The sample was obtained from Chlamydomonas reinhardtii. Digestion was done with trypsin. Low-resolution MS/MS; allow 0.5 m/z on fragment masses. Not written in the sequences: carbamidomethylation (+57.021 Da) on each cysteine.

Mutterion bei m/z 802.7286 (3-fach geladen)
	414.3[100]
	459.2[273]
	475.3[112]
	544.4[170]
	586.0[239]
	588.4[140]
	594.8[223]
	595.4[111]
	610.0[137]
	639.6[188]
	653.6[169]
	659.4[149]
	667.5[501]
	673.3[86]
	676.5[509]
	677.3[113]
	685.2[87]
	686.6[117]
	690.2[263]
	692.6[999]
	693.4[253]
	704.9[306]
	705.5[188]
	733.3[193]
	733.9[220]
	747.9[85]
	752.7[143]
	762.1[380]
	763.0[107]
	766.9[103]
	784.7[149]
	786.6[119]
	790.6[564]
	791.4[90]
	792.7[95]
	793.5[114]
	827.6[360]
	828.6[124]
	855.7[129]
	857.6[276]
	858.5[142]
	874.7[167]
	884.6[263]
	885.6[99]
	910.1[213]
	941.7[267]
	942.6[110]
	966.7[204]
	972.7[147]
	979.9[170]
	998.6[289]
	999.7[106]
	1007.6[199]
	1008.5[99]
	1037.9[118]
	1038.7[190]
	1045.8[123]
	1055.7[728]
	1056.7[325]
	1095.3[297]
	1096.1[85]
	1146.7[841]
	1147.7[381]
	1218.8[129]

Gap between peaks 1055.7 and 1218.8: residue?
The gap comes to 163.1. The residue that fits is tyrosine (Y), residue mass 163.1.

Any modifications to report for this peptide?
No reportable modification.

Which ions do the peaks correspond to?
y9(2+) (414.3); y5 (475.3); b10(2+) (544.4); y6 (588.4); y14(2+) (610.0); y7 (659.4); b12-H2O(2+) (667.5); b6 (673.3); b12(2+) (676.5); b13(2+) (704.9); b14(2+) (733.3); b15(2+) (762.1); b7 (786.6); b16(2+) (790.6); y9 (827.6); y9 M+1 (828.6); b18(2+) (874.7); y10 (884.6); y10 M+1 (885.6); b19(2+) (910.1); y11 (941.7); y11 M+1 (942.6); b20(2+) (966.7); y21(2+) or b9 (972.7); y12 (998.6); y12 M+1 (999.7); b22(2+) (1045.8); y13 (1055.7); y13 M+1 (1056.7); b23(2+) (1095.3); y14 (1218.8)

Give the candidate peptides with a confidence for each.
HMGHPLLADDTYGGGGPAALSAVAK
Reliability: 99%

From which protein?
Uncharacterized protein (CHLRE_02g078750v5, A0A2K3E0G0), residues 384 to 408.

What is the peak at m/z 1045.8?
The peak at m/z 1045.8 is assigned to b22(2+), which represents the first 22 residues (HMGHPLLADDTYGGGGPAALSA), charge 2+.

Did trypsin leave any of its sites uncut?
No.

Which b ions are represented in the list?
b6, b7, b10, b12, b13, b14, b15, b16, b18, b19, b20, b22 and b23.